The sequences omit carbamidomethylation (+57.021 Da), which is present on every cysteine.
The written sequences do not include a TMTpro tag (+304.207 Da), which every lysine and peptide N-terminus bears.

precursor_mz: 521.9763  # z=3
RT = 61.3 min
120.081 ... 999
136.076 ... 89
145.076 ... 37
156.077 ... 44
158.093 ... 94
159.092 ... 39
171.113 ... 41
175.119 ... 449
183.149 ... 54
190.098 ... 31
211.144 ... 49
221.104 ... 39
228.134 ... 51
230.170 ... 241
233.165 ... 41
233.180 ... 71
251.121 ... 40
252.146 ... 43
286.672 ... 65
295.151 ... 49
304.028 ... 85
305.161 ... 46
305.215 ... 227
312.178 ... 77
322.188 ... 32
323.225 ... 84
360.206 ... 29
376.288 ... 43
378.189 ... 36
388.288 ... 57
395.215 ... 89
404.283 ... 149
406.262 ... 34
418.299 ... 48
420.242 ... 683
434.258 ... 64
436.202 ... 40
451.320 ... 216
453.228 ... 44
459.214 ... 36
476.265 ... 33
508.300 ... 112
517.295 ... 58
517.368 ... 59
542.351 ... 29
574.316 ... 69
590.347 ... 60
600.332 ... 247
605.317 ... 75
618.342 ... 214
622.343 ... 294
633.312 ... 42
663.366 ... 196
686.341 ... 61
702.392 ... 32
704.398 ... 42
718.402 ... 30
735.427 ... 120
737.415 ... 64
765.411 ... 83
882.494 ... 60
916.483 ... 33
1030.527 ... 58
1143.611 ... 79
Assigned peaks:
ion	m/z
y1 +R	175.119
y2 +F	322.188
y3 +M	453.228
y5 +PI	663.366
b1 +V	404.283
b2 +L	517.368
y1-NH3	158.093
y2-NH3	305.161
y3-NH3	436.202
y7-NH3	916.483
y8-NH3	1030.527
y9-NH3	1143.611
a1	376.288
immonium F	120.081
intact tag	305.215
Assignment: VLNNRPIMFR
Confidence in the match: firm
Formula: C64[13C]7H119N19[15N]2O16S; Calculated monoisotopic mass: 1562.9040 Da; Error: +2.0 ppm; Intensity explained: 37%
Likely co-fragmented peptide: DPTFLNLM(+15.99)HR [z=3] - y2 312.178, y3 459.214, b2 517.295, b3 618.342, y5 686.341, b4 765.411

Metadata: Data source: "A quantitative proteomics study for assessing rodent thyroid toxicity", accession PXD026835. Species: Rattus norvegicus. Conditions of this sample: strain: Wistar (RjHan:WI), male; material: liver; fraction: 1. For digestion, trypsin was used. Which instrument and fragmentation? Q Exactive HF and HCD.